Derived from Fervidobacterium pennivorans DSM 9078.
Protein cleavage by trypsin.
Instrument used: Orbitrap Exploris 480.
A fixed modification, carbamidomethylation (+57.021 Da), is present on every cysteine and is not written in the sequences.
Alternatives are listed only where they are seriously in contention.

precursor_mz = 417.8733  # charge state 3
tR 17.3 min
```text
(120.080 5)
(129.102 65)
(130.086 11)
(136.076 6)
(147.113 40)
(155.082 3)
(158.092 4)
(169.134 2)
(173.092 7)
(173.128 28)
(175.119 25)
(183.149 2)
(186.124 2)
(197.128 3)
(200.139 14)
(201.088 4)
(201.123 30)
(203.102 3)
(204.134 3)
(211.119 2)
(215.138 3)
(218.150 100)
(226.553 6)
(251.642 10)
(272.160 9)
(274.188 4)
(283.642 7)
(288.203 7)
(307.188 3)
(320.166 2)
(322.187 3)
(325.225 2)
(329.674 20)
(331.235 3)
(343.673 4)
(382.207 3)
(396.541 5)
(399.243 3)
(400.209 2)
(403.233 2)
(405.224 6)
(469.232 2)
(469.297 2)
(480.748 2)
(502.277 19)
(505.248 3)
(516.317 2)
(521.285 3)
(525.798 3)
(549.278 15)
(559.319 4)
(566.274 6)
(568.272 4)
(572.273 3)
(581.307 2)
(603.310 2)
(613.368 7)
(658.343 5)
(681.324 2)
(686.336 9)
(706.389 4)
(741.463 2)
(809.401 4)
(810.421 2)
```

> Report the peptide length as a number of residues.
A total of 10 residues.

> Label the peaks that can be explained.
{"120.080": "imm(F)", "136.076": "imm(Y)", "158.092": "y1-NH3", "175.119": "y1", "211.119": "b2-NH3", "251.642": "y4-CH4SO 2+", "283.642": "y4 2+", "322.187": "y2", "343.673": "b6 2+", "396.541": "precursor-CH4SO 3+", "405.224": "y3-CH4SO", "502.277": "y4-CH4SO", "521.285": "a5", "549.278": "b5", "566.274": "y4", "658.343": "a6", "686.336": "b6"}

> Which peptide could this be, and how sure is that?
{"ARYTGHPM[+15.9949]FR": "near certain, 98%"}

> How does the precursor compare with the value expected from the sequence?
Since the calculated m/z is 417.8732, the error works out to +0.2 ppm.

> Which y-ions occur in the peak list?
y1, y2 and y4.

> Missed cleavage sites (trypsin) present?
Yes: after R2 (1 in all).